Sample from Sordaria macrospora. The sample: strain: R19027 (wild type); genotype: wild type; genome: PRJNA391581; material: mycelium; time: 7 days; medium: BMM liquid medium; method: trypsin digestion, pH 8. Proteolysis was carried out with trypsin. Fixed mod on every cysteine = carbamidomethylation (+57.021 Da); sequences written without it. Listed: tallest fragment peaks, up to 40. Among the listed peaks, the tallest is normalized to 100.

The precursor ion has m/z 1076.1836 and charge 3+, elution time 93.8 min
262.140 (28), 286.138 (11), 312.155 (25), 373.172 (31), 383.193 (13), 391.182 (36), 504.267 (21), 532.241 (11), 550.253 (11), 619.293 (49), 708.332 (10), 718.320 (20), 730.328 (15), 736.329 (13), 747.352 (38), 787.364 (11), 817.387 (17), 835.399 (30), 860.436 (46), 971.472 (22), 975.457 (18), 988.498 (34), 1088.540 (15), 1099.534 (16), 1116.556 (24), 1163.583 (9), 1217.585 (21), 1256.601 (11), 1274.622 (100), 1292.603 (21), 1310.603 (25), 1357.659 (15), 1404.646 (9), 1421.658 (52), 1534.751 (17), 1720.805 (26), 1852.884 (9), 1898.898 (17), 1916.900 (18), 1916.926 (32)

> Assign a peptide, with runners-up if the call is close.
LGDYTWVGTLGM[+15.9949]PVDALM[+15.9949]GTQQLQDIEDK
Assignment confidence: almost certain

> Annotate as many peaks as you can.
262.140 is y(2); 286.138 is b(3); 312.155 is int. PVD; 373.172 is y(3)-H2O; 383.193 is int. PVDA; 391.182 is y(3); 504.267 is y(4); 532.241 is b(5)-H2O; 550.253 is b(5); 619.293 is y(5); 708.332 is a(6); 718.320 is b(6)-H2O; 730.328 is y(6)-NH3; 736.329 is b(6); 747.352 is y(6); 817.387 is b(7)-H2O; 835.399 is b(7); 860.436 is y(7); 971.472 is y(8)-NH3; 975.457 is b(9)-H2O; 988.498 is y(8); 1088.540 is b(10)-H2O; 1099.534 is y(9)-NH3; 1116.556 is y(9); 1163.583 is b(11); 1256.601 is y(11)-H2O; 1274.622 is y(11); 1292.603 is b(12)-H2O; 1310.603 is b(12); 1357.659 is y(12)-CH4SO; 1404.646 is y(12)-NH3; 1421.658 is y(12); 1534.751 is y(13); 1720.805 is y(15); 1898.898 is y(17)-H2O; 1916.926 is y(17)